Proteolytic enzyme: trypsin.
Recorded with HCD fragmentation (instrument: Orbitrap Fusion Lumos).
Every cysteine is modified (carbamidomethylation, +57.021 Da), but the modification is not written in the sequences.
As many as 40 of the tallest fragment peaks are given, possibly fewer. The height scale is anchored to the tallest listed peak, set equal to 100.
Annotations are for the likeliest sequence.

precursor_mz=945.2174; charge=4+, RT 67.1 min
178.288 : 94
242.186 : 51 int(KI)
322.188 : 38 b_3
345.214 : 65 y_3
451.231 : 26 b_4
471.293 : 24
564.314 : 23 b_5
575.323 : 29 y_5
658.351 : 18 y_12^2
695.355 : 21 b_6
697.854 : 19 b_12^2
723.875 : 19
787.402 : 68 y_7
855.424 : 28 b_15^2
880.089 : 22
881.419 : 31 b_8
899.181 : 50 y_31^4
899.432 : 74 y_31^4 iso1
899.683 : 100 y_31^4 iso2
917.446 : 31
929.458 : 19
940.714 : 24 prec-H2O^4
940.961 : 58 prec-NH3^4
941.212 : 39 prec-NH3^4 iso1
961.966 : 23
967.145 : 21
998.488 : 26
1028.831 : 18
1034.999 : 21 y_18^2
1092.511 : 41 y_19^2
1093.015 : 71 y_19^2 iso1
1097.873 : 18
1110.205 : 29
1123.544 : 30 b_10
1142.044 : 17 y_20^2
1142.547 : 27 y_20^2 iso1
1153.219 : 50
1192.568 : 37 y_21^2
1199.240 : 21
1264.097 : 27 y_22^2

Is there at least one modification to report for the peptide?
Yes, as follows: methylation on E12.

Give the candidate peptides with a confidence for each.
IAHELMADLEKE[Methyl]TVDFVDNYDGTEKIPDVMPTK
Est. probability: 0.85
Also possible: none close